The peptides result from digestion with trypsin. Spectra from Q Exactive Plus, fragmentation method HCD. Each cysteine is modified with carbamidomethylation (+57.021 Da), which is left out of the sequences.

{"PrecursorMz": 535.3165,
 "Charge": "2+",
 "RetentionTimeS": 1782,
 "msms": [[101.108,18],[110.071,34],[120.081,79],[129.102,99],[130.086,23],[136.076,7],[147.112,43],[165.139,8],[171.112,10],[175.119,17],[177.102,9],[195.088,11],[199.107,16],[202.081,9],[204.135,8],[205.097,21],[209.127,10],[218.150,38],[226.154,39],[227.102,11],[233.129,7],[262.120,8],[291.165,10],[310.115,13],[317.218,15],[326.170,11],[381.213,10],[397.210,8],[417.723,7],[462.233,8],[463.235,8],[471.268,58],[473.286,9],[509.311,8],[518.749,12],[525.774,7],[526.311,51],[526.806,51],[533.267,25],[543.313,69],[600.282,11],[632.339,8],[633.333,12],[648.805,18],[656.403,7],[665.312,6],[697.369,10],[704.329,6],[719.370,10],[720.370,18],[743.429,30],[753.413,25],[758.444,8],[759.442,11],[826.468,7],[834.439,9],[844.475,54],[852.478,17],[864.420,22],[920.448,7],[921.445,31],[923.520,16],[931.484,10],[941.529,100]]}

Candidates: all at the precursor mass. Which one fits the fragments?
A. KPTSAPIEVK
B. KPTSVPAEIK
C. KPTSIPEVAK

The peptide is KPTSIPEVAK (C).

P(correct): 0.99
Assigned peaks: 147.112 y1 | 218.150 y2 | 317.218 y3 | 543.313 y5 | 656.403 y6 | 743.429 y7 | 844.475 y8 | 941.529 y9 | 471.268 y9(2+) | 226.154 b2 | 753.413 b7 | 852.478 b8 | 923.520 b9 | 129.102 y1-H2O | 130.086 y1-NH3 | 826.468 y8-H2O | 209.127 b2-NH3 | 397.210 b4-NH3 | 509.311 b5-H2O | 101.108 a1 | 526.311 prec-H2O(2+) | 526.806 prec-NH3(2+) | 171.112 int VA | 199.107 int PT | 227.102 int PE | 326.170 int PEV
Probable co-eluting peptide: FGGSSVASAER, charge 2, m/z 534.26; its peaks: 175.119 y1 | 205.097 b2 | 262.120 b3 | 462.233 y4 | 533.267 y5 | 632.339 y6 | 719.370 y7 | 920.448 y10